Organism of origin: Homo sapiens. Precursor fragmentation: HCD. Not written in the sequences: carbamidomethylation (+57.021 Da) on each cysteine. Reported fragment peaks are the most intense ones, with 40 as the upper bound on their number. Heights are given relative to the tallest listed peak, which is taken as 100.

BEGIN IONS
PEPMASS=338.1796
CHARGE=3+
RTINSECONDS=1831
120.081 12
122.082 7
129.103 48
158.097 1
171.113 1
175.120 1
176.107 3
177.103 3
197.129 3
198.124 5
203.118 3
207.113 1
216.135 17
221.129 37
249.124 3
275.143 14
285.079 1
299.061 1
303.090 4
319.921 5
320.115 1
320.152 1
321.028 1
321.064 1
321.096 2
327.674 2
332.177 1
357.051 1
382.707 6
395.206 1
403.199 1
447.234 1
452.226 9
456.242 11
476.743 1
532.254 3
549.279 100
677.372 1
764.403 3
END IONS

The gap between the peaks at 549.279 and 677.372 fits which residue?
Peak-to-peak difference 128.093; matches lysine (K), residue mass 128.095.

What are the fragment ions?
175.120 [y1], 395.206 [y3], 452.226 [y4], 549.279 [y5], 275.143 [y5++], 677.372 [y6], 764.403 [y7], 382.707 [y7++], 456.242 [y8++], 249.124 [b2], 532.254 [y5-NH3], 447.234 [y8-H2O++], 221.129 [a2], 332.177 [prec-H2O+++], 198.124 [internal SK-H2O], 216.135 [internal SK], 120.081 [imm. F]

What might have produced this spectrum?
TFSKPGGYR (secure, 99%)

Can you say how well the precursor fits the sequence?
+3.1 ppm, based on a calculated m/z of 338.1785.

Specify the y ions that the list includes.
y1, y3, y4, y5, y6, y7 and y8.